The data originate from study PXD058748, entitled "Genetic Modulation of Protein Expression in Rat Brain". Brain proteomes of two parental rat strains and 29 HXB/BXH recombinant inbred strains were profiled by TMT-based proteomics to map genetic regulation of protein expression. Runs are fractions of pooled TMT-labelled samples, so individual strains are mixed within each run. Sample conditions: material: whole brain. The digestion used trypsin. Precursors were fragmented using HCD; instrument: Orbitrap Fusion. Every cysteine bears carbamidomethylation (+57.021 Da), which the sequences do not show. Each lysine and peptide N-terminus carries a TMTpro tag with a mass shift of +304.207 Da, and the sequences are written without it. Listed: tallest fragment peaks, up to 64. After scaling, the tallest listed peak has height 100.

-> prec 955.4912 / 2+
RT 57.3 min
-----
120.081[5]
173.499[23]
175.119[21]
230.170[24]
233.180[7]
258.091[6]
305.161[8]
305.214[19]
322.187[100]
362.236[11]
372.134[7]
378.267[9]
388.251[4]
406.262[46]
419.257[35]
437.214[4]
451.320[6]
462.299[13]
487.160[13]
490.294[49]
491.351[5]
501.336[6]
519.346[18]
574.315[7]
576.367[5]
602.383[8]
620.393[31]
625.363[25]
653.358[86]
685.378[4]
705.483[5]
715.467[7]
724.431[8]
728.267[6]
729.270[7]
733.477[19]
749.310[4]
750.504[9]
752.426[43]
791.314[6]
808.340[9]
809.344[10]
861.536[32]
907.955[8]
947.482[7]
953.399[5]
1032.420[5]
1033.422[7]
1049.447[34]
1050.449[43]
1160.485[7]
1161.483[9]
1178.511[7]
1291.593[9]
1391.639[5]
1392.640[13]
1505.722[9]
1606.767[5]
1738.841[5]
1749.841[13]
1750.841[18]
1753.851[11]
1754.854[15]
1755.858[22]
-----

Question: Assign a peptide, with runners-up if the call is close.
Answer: TITLQPGSPCNDFR
Probability correct: 0.99
Close rivals: none

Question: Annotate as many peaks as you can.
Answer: imm F = 120.081, y1 = 175.119, y2-NH3 = 305.161, whole tag = 305.214, y2 = 322.187, internal PCN = 372.134, a1 = 378.267, b1 = 406.262, y3 = 437.214, internal PCND = 487.160, a2 = 491.351, b2-H2O = 501.336, b2 = 519.346, b3-H2O = 602.383, b3 = 620.393, a4 = 705.483, b4-H2O = 715.467, b4 = 733.477, y6-NH3 = 791.314, y6 = 808.340, b5 = 861.536, y9-NH3 = 1032.420, y9 = 1049.447, y9 iso1 = 1050.449, y10-NH3 = 1160.485, y10-NH3 iso1 = 1161.483, y12 = 1391.639

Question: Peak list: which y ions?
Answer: y1, y2, y3, y6, y9 and y12.